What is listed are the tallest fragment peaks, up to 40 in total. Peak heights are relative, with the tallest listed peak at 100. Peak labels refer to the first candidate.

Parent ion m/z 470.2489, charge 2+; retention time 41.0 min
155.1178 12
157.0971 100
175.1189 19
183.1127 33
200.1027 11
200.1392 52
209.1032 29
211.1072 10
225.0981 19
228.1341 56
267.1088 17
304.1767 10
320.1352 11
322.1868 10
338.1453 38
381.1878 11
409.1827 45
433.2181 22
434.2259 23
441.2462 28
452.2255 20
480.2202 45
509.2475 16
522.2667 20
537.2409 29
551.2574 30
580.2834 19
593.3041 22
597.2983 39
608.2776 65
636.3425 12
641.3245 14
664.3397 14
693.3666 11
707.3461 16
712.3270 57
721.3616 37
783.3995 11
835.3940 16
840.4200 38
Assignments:
441.2462	y4
641.3245	y6
783.3995	y8
840.4200	y9
157.0971	b2
228.1341	b3
707.3461	b8
200.1392	a3
200.1027	int. GAA
320.1352	int. AEH-H2O
322.1868	int. HAL
338.1453	int. AEH
409.1827	int. AAEH
Peptide candidates:
* VGAAAEHALT (confidence 0.99)
Modified residues: none
Chemical formula: C40H66N12O14
Monoisotopic mass: 938.4821 Da
Mass error: +1.2 ppm
Explained intensity: 39%
Bonds covered: 6 of 9
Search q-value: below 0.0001
From protein: Amidase family protein (SPO3418, Q5LMZ4)
Location: 433-442
Measured neutral mass: 938.483 Da
Residues whose order the peaks leave open: A5-E6, H7-A8, L9-T10

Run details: Species listed for the study: Alteromonas macleodii and Ruegeria pomeroyi DSS-3. Conditions of this sample: strain: DSS-3; material: cells; medium: glucose + acetate. Digestion was done with trypsin. MS instrument: Orbitrap Fusion.